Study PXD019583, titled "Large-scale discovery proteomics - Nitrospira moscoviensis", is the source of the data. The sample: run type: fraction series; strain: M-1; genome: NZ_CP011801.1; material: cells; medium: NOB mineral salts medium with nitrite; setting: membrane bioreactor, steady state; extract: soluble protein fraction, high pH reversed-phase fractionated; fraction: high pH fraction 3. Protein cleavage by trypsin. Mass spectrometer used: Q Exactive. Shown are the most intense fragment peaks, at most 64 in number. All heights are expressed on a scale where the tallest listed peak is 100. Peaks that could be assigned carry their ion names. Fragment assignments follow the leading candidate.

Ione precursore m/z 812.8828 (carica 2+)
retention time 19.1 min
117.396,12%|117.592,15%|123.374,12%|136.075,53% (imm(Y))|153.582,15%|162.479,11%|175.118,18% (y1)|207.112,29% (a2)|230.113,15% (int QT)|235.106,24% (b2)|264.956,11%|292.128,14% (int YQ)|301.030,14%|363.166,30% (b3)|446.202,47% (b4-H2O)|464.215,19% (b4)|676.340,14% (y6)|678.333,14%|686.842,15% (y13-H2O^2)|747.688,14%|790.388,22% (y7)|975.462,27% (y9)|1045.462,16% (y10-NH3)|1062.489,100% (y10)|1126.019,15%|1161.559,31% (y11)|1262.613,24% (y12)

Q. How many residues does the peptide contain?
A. 15 residues in total.

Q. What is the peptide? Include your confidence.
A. AYQTVSGQNSNNSVR, almost certain, 99%

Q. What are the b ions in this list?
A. b2, b3 and b4.

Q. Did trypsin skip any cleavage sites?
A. No site was missed.

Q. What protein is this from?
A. Vitamin B12-dependent ribonucleotide reductase (nrdJ, A0A0K2GCN6), residues 374 to 388.

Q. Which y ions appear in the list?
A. y1, y6, y7, y9, y10, y11 and y12.